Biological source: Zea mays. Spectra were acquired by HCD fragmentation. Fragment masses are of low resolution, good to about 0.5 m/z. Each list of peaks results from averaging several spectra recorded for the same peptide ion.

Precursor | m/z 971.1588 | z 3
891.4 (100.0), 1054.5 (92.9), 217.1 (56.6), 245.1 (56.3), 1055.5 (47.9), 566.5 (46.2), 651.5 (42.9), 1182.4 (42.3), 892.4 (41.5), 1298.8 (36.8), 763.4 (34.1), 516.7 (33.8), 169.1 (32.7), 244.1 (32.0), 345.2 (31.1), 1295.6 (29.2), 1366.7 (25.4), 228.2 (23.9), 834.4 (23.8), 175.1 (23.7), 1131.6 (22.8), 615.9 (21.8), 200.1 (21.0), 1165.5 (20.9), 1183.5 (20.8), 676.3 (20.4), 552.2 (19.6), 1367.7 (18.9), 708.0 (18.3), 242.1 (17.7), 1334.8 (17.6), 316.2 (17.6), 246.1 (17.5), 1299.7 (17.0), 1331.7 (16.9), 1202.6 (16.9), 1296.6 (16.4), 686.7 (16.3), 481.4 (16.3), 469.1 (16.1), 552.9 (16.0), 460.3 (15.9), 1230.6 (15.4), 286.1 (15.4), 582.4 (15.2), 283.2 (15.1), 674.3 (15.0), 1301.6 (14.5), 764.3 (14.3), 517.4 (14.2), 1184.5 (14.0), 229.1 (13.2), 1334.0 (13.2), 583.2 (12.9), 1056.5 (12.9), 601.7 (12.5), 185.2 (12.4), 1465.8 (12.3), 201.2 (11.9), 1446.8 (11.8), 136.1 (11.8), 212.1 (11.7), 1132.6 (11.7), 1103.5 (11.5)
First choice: IMAPNAGEIIHEAVVALQYGASSEDVAR (very strong, 99%)
Mods: none; Molecular formula: C126H203N35O42S; Matched intensity: 56%; Bond coverage: 16 of 27; Order not shown by the fragments: I1-M2, P4-A13, S23-E24
Fragment ions: 136.1 [imm. Y], 175.1 [y1], 217.1 [a2], 245.1 [b2], 246.1 [y2], 316.2 [b3], 345.2 [y3], 460.3 [y4], 674.3 [b13++], 676.3 [y6], 763.4 [y7], 764.3 [y7 isotope], 834.4 [y8], 891.4 [y9], 892.4 [y9 isotope], 1054.5 [y10], 1055.5 [y10 isotope], 1165.5 [y11-NH3], 1182.4 [y11], 1183.5 [y11 isotope], 1295.6 [y12], 1296.6 [y12 isotope], 1298.8 [y25++], 1334.0 [b26++ or y26++], 1366.7 [y13], 1367.7 [y13 isotope], 1446.8 [b14], 1465.8 [y14]